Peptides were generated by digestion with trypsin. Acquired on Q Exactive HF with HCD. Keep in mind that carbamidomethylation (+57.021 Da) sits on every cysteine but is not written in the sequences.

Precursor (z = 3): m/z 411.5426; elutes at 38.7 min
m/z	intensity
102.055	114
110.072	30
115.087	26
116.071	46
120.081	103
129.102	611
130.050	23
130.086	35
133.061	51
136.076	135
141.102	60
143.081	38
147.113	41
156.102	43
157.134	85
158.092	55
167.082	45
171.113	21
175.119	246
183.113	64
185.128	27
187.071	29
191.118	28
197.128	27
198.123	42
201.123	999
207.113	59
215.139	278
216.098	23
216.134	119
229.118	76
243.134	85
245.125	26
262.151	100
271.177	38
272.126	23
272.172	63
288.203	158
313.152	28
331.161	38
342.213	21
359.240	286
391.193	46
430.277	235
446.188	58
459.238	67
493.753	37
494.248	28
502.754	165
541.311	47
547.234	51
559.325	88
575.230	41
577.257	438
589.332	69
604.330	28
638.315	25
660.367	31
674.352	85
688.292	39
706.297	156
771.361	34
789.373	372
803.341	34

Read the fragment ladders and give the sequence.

At charge 3+, a precursor m/z of 411.5426 gives a neutral mass of 1231.606 Da.

y series, read from the C-terminus, beginning at water plus a proton (19.018):
y1 175.119: +156.101 = R
y2 288.203: +113.084 = L/I
y3 359.240: +71.037 = A
y4 430.277: +71.037 = A
y5 559.325: +129.048 = E
y6 674.352: +115.027 = D
y7 789.373: +115.021 = D
What remains between the final y ion and the whole peptide (MH+)? 443.24 = a gap, not read here

Take a proton (1.007) as the start and read the b series from the N-terminus:
b2 229.118: +228.111 = a gap (could be D + L/I, or E + V, or M + P, in either order)
b? 803.341: +574.223 = a gap, not read here

Between the cleavages of b 229.118 and y 789.373, by the precursor mass: 215.13 = a gap (could be K + S, in either order)

Partial sequence: [gap 228.111][gap 215.13]DDEAALR. I and L are not distinguished.

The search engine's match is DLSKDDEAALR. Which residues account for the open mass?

- DL: calculated 228.111, observed 228.111
- SK: calculated 215.127, observed 215.13
Calculated mass 1231.604 Da; observed 1231.606 Da.

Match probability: 99%
Peaks accounted for:
175.12  y1
288.20  y2
359.24  y3
430.28  y4
559.33  y5
674.35  y6
789.37  y7
459.24  y8^2+
502.75  y9^2+
229.12  b2
803.34  b7
158.09  y1-NH3
271.18  y2-NH3
342.21  y3-NH3
541.31  y5-H2O
771.36  y7-H2O
493.75  y9-H2O^2+
201.12  a2
115.09  internal AA-CO
143.08  internal AA
157.13  internal AL-CO
185.13  internal AL
198.12  internal SK-H2O
216.13  internal SK
272.13  internal EAA
313.15  internal SKD-H2O
331.16  internal SKD
446.19  internal SKDD
102.06  E immonium